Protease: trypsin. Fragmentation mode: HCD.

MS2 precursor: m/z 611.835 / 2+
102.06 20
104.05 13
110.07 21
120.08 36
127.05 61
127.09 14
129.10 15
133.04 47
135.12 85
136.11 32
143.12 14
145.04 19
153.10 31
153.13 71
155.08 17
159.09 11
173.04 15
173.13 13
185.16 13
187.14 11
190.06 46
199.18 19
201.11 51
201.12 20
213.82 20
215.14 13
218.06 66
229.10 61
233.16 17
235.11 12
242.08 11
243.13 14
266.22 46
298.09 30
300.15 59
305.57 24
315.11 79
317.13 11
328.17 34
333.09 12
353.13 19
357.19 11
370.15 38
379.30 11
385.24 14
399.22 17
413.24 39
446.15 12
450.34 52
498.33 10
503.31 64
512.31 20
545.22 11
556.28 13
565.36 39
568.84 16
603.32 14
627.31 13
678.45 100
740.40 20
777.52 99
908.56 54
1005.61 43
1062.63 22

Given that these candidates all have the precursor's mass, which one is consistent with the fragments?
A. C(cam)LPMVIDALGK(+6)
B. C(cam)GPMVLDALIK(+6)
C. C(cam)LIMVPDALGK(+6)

The answer is B. Ion types: b and y; matched: 2 for A, 15 for B and 2 for C.

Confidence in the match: 0.99
Fragment assignments: immonium M at 104.05, int. GP-CO at 127.09, a1 at 133.04, y1-H2O at 135.12, y1-NH3 at 136.11, y1 at 153.13, int. GP at 155.08, a2 at 190.06, int. PM-CO at 201.11, b2 at 218.06, int. PM at 229.10, y2 at 266.22, int. LDA at 300.15, b3 at 315.11, int. PMV at 328.17, y3 at 379.30, int. VLDA at 399.22, int. LDAL at 413.24, b4 at 446.15, y4 at 450.34, y9^2 at 503.31, b5 at 545.22, int. PMVLD at 556.28, y5 at 565.36, precursor-NH3^2 at 603.32, int. PMVLDA at 627.31, y6 at 678.45, y7 at 777.52, y8 at 908.56, y9 at 1005.61, y10 at 1062.63